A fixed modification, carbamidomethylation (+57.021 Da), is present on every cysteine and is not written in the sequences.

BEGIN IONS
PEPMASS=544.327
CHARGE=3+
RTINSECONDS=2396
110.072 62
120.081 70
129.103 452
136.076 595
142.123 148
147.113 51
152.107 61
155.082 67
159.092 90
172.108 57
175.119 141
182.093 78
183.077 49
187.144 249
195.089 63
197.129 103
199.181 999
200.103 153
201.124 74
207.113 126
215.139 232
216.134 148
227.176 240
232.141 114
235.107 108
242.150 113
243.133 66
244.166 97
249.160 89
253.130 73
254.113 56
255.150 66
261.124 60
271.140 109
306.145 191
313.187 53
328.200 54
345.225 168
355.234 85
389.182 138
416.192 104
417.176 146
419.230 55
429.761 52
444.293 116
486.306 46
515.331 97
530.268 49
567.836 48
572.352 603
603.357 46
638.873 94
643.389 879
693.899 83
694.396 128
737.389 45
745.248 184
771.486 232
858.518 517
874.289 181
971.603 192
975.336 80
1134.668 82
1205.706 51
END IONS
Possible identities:
1. LLQAAYLSKAGAVLGR (secure, 99%)
PTMs: none
Bond coverage: 14 of 15
Protein: Plexin-A4 (PLXNA4, Q9HCM2)
Position in protein: 309-324
Protein's organism: Homo sapiens
Ion assignments:
a2: 199.18
y7: 643.39
y6: 572.35
Y immonium: 136.08
y9: 858.52
b2: 227.18
y8: 771.49
y10: 971.60
int AAY: 306.15
y3: 345.23
int QA: 200.10
int SK: 216.13
y1: 175.12
y14-NH3^2: 694.40
int AY-CO: 207.11
y4: 444.29
y2: 232.14
int LQ: 242.15
int QAA: 271.14
int AY: 235.11
y5: 515.33
y13^2: 638.87
b3: 355.23
y14-H2O^2: 693.90
y11: 1134.67
int LS: 201.12
int QA-CO: 172.11
int AAYL: 419.23
y3-NH3: 328.20
int LQA: 313.19
y9^2: 429.76
y12: 1205.71
y11^2: 567.84
y10^2: 486.31
y12^2: 603.36

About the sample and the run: Species sampled: Homo sapiens. Digestion protease: trypsin. Fragmentation type: HCD.